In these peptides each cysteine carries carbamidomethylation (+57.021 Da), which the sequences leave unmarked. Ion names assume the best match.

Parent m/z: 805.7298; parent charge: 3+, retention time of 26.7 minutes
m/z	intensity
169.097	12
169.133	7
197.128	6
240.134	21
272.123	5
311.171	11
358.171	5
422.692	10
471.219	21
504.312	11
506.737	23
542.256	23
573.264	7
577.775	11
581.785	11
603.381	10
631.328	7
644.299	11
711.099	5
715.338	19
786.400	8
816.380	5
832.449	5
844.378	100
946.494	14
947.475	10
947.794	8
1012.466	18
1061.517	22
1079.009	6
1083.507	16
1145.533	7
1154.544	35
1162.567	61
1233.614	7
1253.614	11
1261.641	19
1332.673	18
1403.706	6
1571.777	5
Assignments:
y5: 504.312
y6 +V: 603.381
y8 +ND: 832.449
y9 +N: 946.494
y10 +D: 1061.517
y11 +T: 1162.567
y11++: 581.785
y12 +V: 1261.641
y12++: 631.328
y13 +A: 1332.673
y14 +A: 1403.706
y16++ +PA: 786.400
b5: 573.264
b6 +A: 644.299
b7 +A: 715.338
b7++: 358.171
b8 +E: 844.378
b8++: 422.692
b9++ +P: 471.219
b10 +A: 1012.466
b10++: 506.737
b11 +A: 1083.507
b11++: 542.256
b12 +A: 1154.544
b12++: 577.775
b13 +V: 1253.614
y11-NH3: 1145.533
a8: 816.380
internal PA: 169.097
internal PAA: 240.134
internal AEA: 272.123
internal PAAA: 311.171
Candidate peptides: {"RTDAEAAEPAAAVTDNNDVSAAKK": "99%"}
Theoretical neutral mass: 2414.1674 Da
Backbone bonds with an ion: 14 of 23
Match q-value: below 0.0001
Protein: Uncharacterized protein (100117084, A0A7M7QRM4)
Taxon: Nasonia vitripennis
Observed mass: 2414.168 Da

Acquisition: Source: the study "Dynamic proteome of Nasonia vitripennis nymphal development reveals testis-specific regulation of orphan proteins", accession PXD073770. The biological material was derived from Nasonia vitripennis. The enzyme used for digestion was trypsin. Acquisition was done on Q Exactive HF.